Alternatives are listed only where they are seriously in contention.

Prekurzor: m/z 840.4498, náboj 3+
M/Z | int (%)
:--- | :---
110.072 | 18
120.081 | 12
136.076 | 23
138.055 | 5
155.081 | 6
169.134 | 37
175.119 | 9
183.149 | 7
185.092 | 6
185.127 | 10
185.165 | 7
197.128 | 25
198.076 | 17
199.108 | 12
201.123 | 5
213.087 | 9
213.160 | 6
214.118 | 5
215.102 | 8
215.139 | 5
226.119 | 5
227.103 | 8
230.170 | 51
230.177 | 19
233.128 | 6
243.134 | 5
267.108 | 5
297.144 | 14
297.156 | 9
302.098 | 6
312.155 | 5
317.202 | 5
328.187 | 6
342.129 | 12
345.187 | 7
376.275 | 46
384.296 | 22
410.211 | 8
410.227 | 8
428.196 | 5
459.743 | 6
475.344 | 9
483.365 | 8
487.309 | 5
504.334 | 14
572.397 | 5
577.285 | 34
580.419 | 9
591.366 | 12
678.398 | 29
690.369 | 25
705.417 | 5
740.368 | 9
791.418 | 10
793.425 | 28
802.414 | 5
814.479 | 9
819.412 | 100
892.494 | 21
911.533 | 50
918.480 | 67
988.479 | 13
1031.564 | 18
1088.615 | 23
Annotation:
376.275,y1
504.334,y2
591.366,y3
678.398,y4
793.425,y5
892.494,y6
1088.615,y8
317.202,b1
577.285,b3
690.369,b4
819.412,b5
918.480,b6
1031.564,b7
487.309,y2-NH3
791.418,a5
169.134,internal PV-CO
185.092,internal DP-CO
185.165,internal VL-CO
197.128,internal PV
213.087,internal DP
213.160,internal VL
215.102,internal VD
215.139,internal EI-CO
243.134,internal EI
302.098,internal DAD
312.155,internal DPV
328.187,internal LVD
230.170,whole tag
Match: [TMT6plex]-SMEIEVLVDADPVVDSSQK[TMT6plex] (0.99)
Calculated mass: 2518.3242 Da | Mass error: +1.3 ppm | Bond coverage: 13 of 18 | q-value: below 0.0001 | Species: Homo sapiens | Order not fixed by the main ion series: M2-E3, V8-D11, P12-V13

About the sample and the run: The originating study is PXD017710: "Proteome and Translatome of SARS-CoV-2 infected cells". Source species: Homo sapiens. The sample: run type: fraction series; material: cells; fraction: 2. The protease here was trypsin. The instrument was Q Exactive HF, and the fragmentation method was HCD.